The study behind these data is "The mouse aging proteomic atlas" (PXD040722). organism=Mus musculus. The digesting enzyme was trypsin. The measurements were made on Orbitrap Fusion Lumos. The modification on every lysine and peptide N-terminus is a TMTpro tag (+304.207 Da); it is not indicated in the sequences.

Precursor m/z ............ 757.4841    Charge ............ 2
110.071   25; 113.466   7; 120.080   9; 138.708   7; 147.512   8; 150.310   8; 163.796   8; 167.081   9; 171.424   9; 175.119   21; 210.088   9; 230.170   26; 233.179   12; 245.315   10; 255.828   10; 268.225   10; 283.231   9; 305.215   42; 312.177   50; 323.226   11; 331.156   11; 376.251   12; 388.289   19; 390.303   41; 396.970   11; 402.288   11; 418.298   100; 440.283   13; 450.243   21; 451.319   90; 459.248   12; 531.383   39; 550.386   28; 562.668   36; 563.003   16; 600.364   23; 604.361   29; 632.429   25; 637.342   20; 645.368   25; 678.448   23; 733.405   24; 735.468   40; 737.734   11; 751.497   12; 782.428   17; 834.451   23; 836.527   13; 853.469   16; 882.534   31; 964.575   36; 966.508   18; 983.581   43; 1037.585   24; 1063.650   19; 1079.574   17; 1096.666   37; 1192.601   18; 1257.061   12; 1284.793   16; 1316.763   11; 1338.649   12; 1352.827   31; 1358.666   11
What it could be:
* ILTFGQVK | very high, 99%
Matched intensity: 44%
Bonds covered: 7 of 7
Order taken from the database: none
Peak annotations: 120.080 (Imm-F), 305.215 (intact tag), 390.303 (a1+), 418.298 (b1+), 451.319 (y1+), 531.383 (b2+), 550.386 (y2+), 632.429 (b3+), 678.448 (y3+), 735.468 (y4+), 836.527 (b5+), 882.534 (y5+), 964.575 (b6+), 983.581 (y6+), 1063.650 (b7+), 1096.666 (y7+)